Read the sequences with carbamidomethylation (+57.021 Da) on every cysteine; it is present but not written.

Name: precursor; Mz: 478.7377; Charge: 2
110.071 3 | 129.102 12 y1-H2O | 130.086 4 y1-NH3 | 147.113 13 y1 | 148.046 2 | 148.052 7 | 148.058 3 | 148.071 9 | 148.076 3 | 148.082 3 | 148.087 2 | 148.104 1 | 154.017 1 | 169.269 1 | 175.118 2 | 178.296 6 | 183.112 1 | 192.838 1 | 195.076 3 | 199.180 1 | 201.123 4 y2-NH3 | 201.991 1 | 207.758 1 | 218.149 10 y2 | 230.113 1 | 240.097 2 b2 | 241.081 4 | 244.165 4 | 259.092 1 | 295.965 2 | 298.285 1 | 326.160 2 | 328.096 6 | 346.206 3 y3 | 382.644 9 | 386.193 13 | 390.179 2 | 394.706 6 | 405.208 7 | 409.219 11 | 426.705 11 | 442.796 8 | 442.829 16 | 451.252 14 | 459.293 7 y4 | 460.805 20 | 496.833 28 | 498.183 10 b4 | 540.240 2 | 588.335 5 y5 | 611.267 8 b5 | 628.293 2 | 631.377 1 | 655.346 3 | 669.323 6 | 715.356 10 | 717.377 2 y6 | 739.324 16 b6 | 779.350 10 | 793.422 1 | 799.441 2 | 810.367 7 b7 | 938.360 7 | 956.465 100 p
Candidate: QE(-h2o)EELQAK
Conf.: 0.55
Close rivals: QEE(-h2o)ELQAK (0.30)
Protein: Myosin-10 (MYH10, P35580) | Position in protein: 850-857 | Precursor neutral mass: 955.461 Da

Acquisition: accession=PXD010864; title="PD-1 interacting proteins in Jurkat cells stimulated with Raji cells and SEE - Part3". The specimen is from Homo sapiens. For digestion, trypsin was used. Recorded on Orbitrap Fusion Lumos. The software merged each recognised isotope cluster into one peak at charge 1.